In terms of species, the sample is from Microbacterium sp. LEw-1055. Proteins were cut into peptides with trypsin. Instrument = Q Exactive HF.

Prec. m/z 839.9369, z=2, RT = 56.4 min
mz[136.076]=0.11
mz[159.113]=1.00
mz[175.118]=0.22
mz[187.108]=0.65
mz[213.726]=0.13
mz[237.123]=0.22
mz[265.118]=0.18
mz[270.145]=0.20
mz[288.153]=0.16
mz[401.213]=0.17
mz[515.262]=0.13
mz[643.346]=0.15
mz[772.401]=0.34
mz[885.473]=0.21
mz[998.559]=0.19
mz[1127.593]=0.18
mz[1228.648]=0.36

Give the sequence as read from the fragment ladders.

With m/z 839.9369 and charge 2+, the precursor has a neutral mass of 1677.859 Da.

y ladder (C-terminus first), start = water + proton (19.018):
y1 175.118: +156.100 = R
y3 401.213: +226.095 = a gap consistent with E + P
y4 515.262: +114.049 = N
y5 643.346: +128.084 = K
y6 772.401: +129.055 = E
y7 885.473: +113.072 = L/I
y8 998.559: +113.086 = L/I
y9 1127.593: +129.034 = E
y10 1228.648: +101.055 = T
Going from the last y ion to the whole peptide (MH+): 450.22 = an unread stretch

The b ions, taken from the N-terminus, build up from a proton (1.007):
b2 187.108: +186.101 = a gap consistent with S + V
b3 288.153: +101.045 = T

Given the precursor mass, the b ion at 288.153 and the y ion at 1228.648 break bonds that are 163.07 apart: Y

Result: <186.101>TYTELLEKN<226.095>R, incomplete where a mass is shown. Mass does not tell L from I, so L stands for either.

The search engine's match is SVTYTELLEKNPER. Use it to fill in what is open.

The gap of 186.101 is SV, calculated 186.100.
The gap of 226.095 is PE, calculated 226.095.
The whole peptide comes to 1677.857 Da, against 1677.859 measured.

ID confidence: 0.99
Peaks accounted for:
159.11,a2
187.11,b2
1228.65,y10
772.40,y6
175.12,y1
237.12,int(TY-CO)
885.47,y7
270.15,b3-H2O
998.56,y8
1127.59,y9
265.12,int(TY)
401.21,y3
288.15,b3
643.35,y5
515.26,y4
136.08,imm Y